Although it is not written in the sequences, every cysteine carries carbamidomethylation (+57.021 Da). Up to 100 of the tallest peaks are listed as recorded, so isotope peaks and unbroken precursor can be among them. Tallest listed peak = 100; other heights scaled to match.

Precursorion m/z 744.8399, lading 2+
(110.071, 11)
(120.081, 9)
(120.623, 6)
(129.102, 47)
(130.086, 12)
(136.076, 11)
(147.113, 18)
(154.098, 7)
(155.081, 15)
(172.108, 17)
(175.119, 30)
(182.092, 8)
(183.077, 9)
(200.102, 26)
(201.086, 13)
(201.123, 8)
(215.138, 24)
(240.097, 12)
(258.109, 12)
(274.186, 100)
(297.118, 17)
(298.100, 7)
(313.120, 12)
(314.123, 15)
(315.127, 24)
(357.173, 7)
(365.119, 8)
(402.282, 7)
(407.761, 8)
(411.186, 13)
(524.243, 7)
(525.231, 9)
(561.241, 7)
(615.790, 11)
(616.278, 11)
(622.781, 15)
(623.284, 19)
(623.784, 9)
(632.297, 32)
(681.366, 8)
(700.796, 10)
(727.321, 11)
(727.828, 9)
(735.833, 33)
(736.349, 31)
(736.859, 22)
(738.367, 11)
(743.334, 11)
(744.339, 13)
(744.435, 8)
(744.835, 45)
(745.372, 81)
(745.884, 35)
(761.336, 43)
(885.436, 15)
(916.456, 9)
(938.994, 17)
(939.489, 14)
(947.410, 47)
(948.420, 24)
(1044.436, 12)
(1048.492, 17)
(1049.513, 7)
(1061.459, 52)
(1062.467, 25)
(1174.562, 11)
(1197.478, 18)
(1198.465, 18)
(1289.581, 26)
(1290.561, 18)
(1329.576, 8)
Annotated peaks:
- 175.119: y1 +R
- 274.186: y2 +V
- 632.297: y5 +NED
- 761.336: y6 +E
- 947.410: y7 +W
- 1061.459: y8 +N
- 1174.562: y9 +L
- 1289.581: y10 +D
- 200.102: b2 +QA
- 315.127: b3 +D
- 1044.436: y8-NH3
- 182.092: b2-H2O
- 183.077: b2-NH3
- 297.118: b3-H2O
- 298.100: b3-NH3
- 411.186: b4-NH3
- 524.243: b5-H2O
- 525.231: b5-NH3
- 1197.478: b10-H2O
- 1198.465: b10-NH3
- 172.108: a2
- 735.833: prec-H2O²⁺
- 744.835: prec²⁺
- 948.420: y7 isotope
- 1062.467: y8 isotope
Proposed peptide: QADLNWENEDVR (almost certain, 99%)
Modifications: none; Theoretical neutral mass: 1487.6641 Da; Bonds covered: 8 of 11; Protein match: oligo-1,6-glucosidase (BATR1942_20050, A0ABM5M4A6); Measured neutral mass: 1487.665 Da

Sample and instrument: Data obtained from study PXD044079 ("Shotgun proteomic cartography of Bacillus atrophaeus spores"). The sample was sourced from Bacillus atrophaeus ATCC 9372. Experimental condition: strain: ATCC 9372; material: spores; extract: SDS-PAGE single band, trypsin digest. The digestion used trypsin. Acquisition was done on Q Exactive HF.